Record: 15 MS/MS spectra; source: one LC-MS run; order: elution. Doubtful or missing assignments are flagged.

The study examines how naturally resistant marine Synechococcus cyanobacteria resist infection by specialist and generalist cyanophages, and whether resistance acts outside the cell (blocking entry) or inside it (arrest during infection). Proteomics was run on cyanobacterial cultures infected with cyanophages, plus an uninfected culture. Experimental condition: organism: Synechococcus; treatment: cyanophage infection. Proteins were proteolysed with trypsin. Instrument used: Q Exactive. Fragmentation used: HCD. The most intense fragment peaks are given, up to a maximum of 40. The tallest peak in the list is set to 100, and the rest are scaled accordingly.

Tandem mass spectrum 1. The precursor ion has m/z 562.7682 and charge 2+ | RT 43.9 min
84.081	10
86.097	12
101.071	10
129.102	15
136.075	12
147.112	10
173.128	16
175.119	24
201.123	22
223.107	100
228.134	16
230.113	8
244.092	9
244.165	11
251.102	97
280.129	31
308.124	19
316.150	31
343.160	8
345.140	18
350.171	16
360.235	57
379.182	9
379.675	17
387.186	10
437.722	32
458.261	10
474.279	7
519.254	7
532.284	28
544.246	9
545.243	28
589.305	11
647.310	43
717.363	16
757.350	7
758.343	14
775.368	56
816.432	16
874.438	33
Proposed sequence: SYVQDGNK[+58.0055]R
Confidence in the match: 70%
Matched peaks: [(175.119, "y1"), (532.284, "y4"), (647.310, "y5"), (775.368, "y6"), (874.438, "y7"), (437.722, "y7++"), (519.254, "y8++"), (251.102, "b2"), (350.171, "b3"), (758.343, "y6-NH3"), (379.182, "y6-H2O++"), (379.675, "y6-NH3++"), (223.107, "a2"), (228.134, "internal VQ"), (244.092, "internal QD"), (343.160, "internal VQD"), (101.071, "immonium Q"), (136.075, "immonium Y")]

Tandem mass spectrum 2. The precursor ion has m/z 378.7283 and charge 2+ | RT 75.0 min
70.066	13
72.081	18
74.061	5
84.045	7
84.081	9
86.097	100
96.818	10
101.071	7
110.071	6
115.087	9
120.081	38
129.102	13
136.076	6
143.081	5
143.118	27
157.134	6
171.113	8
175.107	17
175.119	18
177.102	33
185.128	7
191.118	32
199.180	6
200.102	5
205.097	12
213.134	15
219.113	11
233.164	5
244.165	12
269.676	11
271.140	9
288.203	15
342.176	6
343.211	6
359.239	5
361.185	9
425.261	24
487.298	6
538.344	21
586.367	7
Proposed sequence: no peptide assigned

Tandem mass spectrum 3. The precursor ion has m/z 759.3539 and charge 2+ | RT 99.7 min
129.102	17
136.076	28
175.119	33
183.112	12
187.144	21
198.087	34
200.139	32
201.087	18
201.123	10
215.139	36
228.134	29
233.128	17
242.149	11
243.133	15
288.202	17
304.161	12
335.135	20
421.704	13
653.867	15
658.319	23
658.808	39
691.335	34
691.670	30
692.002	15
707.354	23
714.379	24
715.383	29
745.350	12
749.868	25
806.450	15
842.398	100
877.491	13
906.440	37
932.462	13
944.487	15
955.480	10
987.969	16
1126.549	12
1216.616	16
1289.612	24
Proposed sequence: none found

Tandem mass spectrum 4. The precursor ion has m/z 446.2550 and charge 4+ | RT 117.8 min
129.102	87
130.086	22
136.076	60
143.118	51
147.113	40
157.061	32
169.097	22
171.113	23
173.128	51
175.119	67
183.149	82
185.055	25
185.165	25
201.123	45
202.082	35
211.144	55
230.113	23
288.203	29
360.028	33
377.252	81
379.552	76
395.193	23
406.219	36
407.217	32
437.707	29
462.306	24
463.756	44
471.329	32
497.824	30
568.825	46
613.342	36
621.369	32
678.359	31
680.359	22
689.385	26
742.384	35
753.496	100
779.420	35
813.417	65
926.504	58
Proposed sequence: EESIDLTAGIPK[+57.0215]PVKK
Confidence in the match: 35%
Matched peaks: [(147.113, "y1"), (471.329, "y4"), (753.496, "y6"), (377.252, "y6++"), (462.306, "y8++"), (497.824, "y9++"), (129.102, "y1-H2O"), (130.086, "y1-NH3")]

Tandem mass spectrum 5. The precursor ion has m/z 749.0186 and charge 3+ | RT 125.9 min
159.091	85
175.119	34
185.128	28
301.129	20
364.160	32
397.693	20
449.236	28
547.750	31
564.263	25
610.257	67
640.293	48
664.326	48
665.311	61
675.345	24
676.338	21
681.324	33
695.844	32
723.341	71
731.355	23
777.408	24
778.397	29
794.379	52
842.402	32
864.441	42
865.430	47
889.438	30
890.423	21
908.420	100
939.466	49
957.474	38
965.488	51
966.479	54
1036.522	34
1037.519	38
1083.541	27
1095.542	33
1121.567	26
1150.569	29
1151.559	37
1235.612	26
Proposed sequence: HADATNIANWNATSITN[+0.9840]NSTK
Confidence in the match: 95%
Matched peaks: [(449.236, "y4"), (564.263, "y5"), (665.311, "y6"), (778.397, "y7"), (865.430, "y8"), (966.479, "y9"), (1037.519, "y10"), (1151.559, "y11"), (610.257, "b6"), (723.341, "b7"), (794.379, "b8"), (397.693, "b8++"), (908.420, "b9"), (547.750, "b10++"), (640.293, "b12++"), (890.423, "b9-H2O"), (185.128, "internal IA"), (301.129, "internal NW"), (159.091, "immonium W")]

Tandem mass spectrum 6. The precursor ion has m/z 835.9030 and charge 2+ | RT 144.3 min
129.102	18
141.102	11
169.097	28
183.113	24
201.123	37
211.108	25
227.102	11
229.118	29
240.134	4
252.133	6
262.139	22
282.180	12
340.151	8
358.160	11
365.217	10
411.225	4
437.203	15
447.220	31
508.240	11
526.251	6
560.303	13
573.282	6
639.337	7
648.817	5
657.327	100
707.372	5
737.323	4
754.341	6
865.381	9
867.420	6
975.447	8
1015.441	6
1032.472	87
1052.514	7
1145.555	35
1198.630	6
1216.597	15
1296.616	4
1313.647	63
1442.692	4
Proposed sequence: EVEPALGNGN[-17.0265]FLGQKD
Confidence in the match: 55%
Not ruled out: EVEPALGN[-17.0265]GNFLGQKD (20%)
Too few site-determining ions to place the modification firmly.
Matched peaks (best match): [(262.139, "y2"), (447.220, "y4"), (560.303, "y5"), (707.372, "y6"), (975.447, "y9"), (1032.472, "y10"), (1145.555, "y11"), (573.282, "y11++"), (1216.597, "y12"), (1313.647, "y13"), (657.327, "y13++"), (1442.692, "y14"), (229.118, "b2"), (358.160, "b3"), (526.251, "b5"), (639.337, "b6"), (867.420, "b9"), (1015.441, "y10-NH3"), (1296.616, "y13-NH3"), (648.817, "y13-NH3++"), (211.108, "b2-H2O"), (340.151, "b3-H2O"), (437.203, "b4-H2O"), (508.240, "b5-H2O"), (201.123, "a2"), (141.102, "internal PA-CO"), (169.097, "internal PA"), (227.102, "internal EP"), (282.180, "internal PAL"), (411.225, "internal EPAL")]

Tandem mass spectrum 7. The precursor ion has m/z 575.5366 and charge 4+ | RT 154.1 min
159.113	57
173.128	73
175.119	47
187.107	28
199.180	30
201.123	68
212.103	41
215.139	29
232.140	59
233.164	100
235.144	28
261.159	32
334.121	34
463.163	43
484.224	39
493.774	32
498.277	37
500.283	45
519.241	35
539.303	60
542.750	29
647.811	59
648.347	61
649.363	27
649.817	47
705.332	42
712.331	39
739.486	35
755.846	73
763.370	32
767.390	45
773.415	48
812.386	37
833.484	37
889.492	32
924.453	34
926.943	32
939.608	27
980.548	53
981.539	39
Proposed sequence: FISVGTALSEGTVTSHLDHN[+0.9840]GR
Confidence in the match: 90%
Matched peaks: [(175.119, "y1"), (232.140, "y2"), (484.224, "y4"), (712.331, "y6"), (519.241, "y9++"), (647.811, "y12++"), (755.846, "y14++"), (812.386, "y15++"), (926.943, "y18++"), (261.159, "b2"), (233.164, "a2")]

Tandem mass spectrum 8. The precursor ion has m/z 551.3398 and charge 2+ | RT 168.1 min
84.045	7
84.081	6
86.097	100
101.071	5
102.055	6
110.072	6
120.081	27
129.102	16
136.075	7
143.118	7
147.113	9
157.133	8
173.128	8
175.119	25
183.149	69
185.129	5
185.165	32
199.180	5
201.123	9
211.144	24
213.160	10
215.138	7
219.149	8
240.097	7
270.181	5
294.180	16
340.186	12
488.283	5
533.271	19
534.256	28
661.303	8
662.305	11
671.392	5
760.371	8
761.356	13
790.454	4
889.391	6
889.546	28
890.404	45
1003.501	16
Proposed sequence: none found

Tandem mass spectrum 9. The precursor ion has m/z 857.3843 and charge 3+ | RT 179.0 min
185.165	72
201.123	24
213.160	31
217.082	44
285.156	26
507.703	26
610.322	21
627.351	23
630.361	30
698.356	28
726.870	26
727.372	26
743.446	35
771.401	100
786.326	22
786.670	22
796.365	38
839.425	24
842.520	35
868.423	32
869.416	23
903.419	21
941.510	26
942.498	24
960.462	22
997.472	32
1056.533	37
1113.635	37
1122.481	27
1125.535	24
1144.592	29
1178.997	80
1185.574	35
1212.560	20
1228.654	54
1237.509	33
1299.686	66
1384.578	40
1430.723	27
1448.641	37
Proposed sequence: IVPFDEMHGAEMSQETC[+57.0215]EAFLK picked at isotope +1
Confidence in the match: 60%
Matched peaks: [(868.423, "y7"), (997.472, "y8"), (1125.535, "y9"), (1212.560, "y10"), (1178.997, "y20++"), (213.160, "b2"), (185.165, "a2")]

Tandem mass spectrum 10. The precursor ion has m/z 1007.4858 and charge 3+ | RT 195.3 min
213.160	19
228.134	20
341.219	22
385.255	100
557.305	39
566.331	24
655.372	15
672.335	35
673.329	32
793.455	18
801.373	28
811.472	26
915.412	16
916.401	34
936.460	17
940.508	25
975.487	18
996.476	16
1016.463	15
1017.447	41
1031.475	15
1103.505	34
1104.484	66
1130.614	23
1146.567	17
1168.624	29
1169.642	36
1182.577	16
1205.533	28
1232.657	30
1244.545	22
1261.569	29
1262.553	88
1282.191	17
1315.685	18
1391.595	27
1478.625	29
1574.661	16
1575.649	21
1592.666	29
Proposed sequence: LVQGSVAGVEVEFLNSEGTSTDEN[+0.9840]GDPIR
Confidence in the match: 99%
Matched peaks: [(385.255, "y3"), (557.305, "y5"), (672.335, "y6"), (801.373, "y7"), (916.401, "y8"), (1017.447, "y9"), (1104.484, "y10"), (1205.533, "y11"), (1262.553, "y12"), (1391.595, "y13"), (1478.625, "y14"), (1592.666, "y15"), (213.160, "b2"), (341.219, "b3"), (655.372, "b7"), (811.472, "b9"), (940.508, "b10"), (1168.624, "b12"), (1315.685, "b13"), (1244.545, "y12-H2O"), (1574.661, "y15-H2O"), (1575.649, "y15-NH3"), (566.331, "b6-H2O"), (793.455, "b9-H2O"), (228.134, "internal VQ")]

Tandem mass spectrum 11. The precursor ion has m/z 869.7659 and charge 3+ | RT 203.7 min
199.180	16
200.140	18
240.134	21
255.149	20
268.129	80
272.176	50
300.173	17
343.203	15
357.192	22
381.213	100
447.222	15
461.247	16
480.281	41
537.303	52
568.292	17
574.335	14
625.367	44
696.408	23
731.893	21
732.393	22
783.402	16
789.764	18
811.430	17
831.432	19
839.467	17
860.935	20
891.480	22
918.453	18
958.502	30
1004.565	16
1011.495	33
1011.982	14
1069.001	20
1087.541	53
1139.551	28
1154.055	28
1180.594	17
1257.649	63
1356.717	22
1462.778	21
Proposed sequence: WLGIDWDEEPLIQSEQVQQHR picked at isotope +1
Confidence in the match: 90%
Matched peaks: [(568.292, "y4"), (1011.495, "y8"), (1139.551, "y9"), (1462.778, "y12"), (731.893, "y12++"), (860.935, "y14++"), (918.453, "y15++"), (1069.001, "y17++"), (1154.055, "y19++"), (300.173, "b2"), (357.192, "b3"), (272.176, "a2"), (732.393, "y12++ isotope")]

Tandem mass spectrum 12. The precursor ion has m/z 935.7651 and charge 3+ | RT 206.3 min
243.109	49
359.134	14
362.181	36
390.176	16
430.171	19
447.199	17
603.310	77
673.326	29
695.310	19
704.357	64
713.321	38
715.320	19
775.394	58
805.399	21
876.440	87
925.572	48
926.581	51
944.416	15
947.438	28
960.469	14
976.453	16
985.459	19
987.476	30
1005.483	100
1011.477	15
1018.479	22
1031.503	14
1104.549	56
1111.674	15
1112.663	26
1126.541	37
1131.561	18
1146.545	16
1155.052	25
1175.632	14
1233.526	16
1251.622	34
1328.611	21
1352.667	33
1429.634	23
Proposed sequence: unknown

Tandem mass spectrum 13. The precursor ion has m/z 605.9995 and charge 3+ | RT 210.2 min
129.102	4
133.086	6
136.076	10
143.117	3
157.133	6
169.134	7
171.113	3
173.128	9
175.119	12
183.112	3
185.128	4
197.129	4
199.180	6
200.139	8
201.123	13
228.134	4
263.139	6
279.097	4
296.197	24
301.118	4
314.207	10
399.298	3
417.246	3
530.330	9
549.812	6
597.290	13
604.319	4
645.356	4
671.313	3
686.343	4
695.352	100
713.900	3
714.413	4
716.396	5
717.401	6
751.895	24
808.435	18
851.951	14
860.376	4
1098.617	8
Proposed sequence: LSILPVPDATAADLLER with a sodium ion in place of a proton (+21.982 Da) (unlocalised)
Confidence in the match: 90%
Matched peaks: [(175.119, "y1"), (417.246, "y3"), (530.330, "y4"), (645.356, "y5"), (716.396, "y6"), (597.290, "y11++"), (695.352, "y13++"), (751.895, "y14++"), (808.435, "y15++"), (851.951, "y16++"), (201.123, "b2"), (314.207, "b3"), (686.343, "y13-H2O++"), (183.112, "b2-H2O"), (296.197, "b3-H2O"), (173.128, "a2"), (169.134, "internal PV-CO"), (197.129, "internal PV")]

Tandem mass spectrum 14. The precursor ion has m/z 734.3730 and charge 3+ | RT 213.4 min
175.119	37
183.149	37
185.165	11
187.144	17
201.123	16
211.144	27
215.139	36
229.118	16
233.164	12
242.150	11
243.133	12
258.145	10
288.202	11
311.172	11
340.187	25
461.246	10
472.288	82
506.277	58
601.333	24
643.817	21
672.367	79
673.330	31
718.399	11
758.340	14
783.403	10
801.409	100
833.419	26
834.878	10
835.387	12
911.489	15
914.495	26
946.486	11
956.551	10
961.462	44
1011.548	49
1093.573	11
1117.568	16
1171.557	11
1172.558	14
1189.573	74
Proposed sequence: LPSISNFSDLDPLEAEPSLR picked at isotope +1
Confidence in the match: 98%
Matched peaks: [(175.119, "y1"), (288.202, "y2"), (472.288, "y4"), (601.333, "y5"), (672.367, "y6"), (801.409, "y7"), (914.495, "y8"), (1011.548, "y9"), (506.277, "y9++"), (211.144, "b2"), (961.462, "b9"), (1189.573, "b11"), (783.403, "y7-H2O"), (1171.557, "b11-H2O"), (183.149, "a2"), (201.123, "internal SI"), (215.139, "internal LE-CO"), (229.118, "internal DL"), (243.133, "internal LE"), (340.187, "internal PLE"), (1172.558, "b11-H2O isotope")]

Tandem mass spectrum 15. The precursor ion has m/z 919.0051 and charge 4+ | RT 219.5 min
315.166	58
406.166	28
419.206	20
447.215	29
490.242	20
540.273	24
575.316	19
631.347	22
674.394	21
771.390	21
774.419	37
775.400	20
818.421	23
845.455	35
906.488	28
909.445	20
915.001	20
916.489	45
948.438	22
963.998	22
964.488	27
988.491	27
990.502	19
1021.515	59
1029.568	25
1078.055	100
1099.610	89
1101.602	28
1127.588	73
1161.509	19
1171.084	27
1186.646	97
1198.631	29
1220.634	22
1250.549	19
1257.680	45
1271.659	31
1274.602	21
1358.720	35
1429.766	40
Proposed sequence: SVQPGAPAAGAGLKPGDVITAINGVATASPTQVVATVER picked at isotope +2
Confidence in the match: 75%
Not ruled out: SVQPGAPAAGAGLKPGDVITAIN[+0.9840]GVATASPTQVVATVER picked at isotope +1 (15%)
Either deamidation, or the instrument picked a heavier isotope.
Matched peaks (best match): [(575.316, "y5"), (1099.610, "y10"), (1186.646, "y11"), (1257.680, "y12"), (1358.720, "y13"), (1429.766, "y14"), (315.166, "b3"), (540.273, "b6"), (964.488, "b12"), (818.421, "b10-H2O")]